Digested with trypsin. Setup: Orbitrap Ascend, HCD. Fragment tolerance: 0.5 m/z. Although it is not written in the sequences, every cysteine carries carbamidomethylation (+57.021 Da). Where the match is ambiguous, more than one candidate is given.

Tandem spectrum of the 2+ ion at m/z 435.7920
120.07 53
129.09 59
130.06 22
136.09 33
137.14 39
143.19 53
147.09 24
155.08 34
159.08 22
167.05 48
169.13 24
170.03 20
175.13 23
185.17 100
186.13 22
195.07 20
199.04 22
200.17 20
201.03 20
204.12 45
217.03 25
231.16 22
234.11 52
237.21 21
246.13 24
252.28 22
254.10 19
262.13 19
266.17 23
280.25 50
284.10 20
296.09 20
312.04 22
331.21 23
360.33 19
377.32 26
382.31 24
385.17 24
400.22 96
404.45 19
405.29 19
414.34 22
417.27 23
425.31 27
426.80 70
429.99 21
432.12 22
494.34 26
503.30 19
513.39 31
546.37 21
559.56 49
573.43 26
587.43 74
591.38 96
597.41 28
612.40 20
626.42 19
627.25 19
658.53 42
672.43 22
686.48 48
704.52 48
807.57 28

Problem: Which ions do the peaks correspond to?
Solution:
- 185.17: y(1)
- 591.38: y(5)
- 587.43: b(5)
- 426.80: precursor-H2O++
- 280.25: b(2)
- 686.48: b(6)
- 704.52: y(6)
- 494.34: y(4)
- 377.32: b(3)
- 252.28: a(2)
- 284.10: y(2)
- 262.13: b(2)-H2O
- 360.33: b(3)-NH3

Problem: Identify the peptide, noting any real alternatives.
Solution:
1. R[Label:13C(6)15N(4)]LPPIVR[Label:13C(6)15N(4)]: highly likely
2. R[Label:13C(6)15N(4)]IPPLVR[Label:13C(6)15N(4)]: less likely
The sequence fits with Ile and with Leu.

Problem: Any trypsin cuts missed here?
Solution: None present.